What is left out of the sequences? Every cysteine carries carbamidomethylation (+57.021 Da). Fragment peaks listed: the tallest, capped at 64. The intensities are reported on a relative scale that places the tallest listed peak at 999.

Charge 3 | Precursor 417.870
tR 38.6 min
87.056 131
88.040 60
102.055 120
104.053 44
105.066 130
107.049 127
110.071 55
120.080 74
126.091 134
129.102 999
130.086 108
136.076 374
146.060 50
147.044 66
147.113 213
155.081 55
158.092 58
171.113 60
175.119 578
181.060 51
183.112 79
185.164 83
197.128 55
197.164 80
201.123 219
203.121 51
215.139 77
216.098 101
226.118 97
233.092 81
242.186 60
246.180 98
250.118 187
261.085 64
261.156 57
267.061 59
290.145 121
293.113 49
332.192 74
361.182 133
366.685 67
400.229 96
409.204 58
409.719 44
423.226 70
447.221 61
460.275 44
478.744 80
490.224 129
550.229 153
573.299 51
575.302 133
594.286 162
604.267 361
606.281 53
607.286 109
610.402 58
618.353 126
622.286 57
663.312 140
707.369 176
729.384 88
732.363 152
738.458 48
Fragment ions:
- y1, 175.119
- y2, 290.145
- y3, 361.182
- y4, 490.224
- y5, 604.267
- y6, 732.363
- y6(2+), 366.685
- y7(2+), 423.226
- y1-NH3, 158.092
- y8-H2O(2+), 478.744
- b2-NH3, 261.085
- a1, 87.056
- a2, 250.118
- D immonium, 88.040
- E immonium, 102.055
- Y immonium, 136.076
Candidates, best first:
1. NYEIKNEADR	99%
Modifications: none | Elemental formula: C52H82N16O20 | Monoisotopic mass: 1250.5891 Da | Explained intensity: 34% | Protein: Actin-related protein 2/3 complex subunit 3 (Arpc3, Q9JM76) | Location: 57-66 | Residues the ladder does not order: N1-E3

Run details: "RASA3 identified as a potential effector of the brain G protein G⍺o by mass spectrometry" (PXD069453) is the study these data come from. Sample: Mus musculus. Sample details: material: whole brain lysate immunoprecipitate; treatment: anti-Gαo IP, GDP; dose: 100 µM nucleotide; extract: gel plug in-gel tryptic digest. Cleavage enzyme: trypsin. Mass spectrometer used: Q Exactive Plus.